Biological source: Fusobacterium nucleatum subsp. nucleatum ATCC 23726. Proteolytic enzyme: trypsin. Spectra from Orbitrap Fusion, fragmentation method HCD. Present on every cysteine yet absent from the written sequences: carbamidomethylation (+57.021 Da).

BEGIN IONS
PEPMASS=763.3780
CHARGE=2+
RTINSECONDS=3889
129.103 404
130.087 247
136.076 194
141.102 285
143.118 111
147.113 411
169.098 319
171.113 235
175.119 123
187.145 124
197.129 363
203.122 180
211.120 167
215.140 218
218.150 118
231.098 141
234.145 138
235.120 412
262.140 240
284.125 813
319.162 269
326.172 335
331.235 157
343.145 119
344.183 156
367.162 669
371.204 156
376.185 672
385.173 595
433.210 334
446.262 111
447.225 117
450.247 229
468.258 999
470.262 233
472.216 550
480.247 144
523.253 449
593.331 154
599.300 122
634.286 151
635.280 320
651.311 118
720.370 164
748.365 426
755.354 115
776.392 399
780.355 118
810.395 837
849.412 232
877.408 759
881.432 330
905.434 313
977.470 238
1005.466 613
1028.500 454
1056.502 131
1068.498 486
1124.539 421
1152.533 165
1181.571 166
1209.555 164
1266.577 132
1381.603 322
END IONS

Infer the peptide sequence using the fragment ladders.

For the precursor at m/z 763.3780 in charge state 2+, the neutral mass is 1524.741 Da.

y series, read from the C-terminus, starting from water plus a proton (19.018):
y1 147.113: +128.095 = K
y2 234.145: +87.032 = S
y3 371.204: +137.059 = H
y4 468.258: +97.054 = P
y5 599.300: +131.042 = M
y7 810.395: +211.095 = a gap that may be N + P (this step gives no order)
y8 881.432: +71.037 = A
y9 1028.500: +147.068 = F
MH+ - last y ion: 497.25 = a gap, left open

b series, reading in from the N-terminus, initial value a proton (1.007):
b2 169.098: +168.091 = a gap that may be A + P (this step gives no order)
b3 284.125: +115.027 = D
b4 385.173: +101.048 = T

Between the cleavages of b 385.173 and y 1028.500, by the precursor mass: 113.08 = L/I

From these steps alone: [gap 168.091]DTLFA[gap 211.095]MPHSK. L = Leu or Ile.

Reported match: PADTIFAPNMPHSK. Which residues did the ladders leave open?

168.091: PA, 168.090 by calculation
211.095: PN, 211.096 by calculation
Total: 1524.739 Da calculated, 1524.741 Da from the precursor.

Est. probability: 0.99
Fragment assignments: 147.113 = y1 +K, 234.145 = y2 +S, 371.204 = y3 +H, 468.258 = y4 +P, 599.300 = y5 +M, 810.395 = y7 +PN, 881.432 = y8 +A, 1028.500 = y9 +F, 169.098 = b2 +PA, 284.125 = b3 +D, 385.173 = b4 +T, 129.103 = y1-H2O, 130.087 = y1-NH3, 450.247 = y4-H2O, 367.162 = b4-H2O, 480.247 = b5-H2O, 141.102 = a2, 343.145 = internal PNM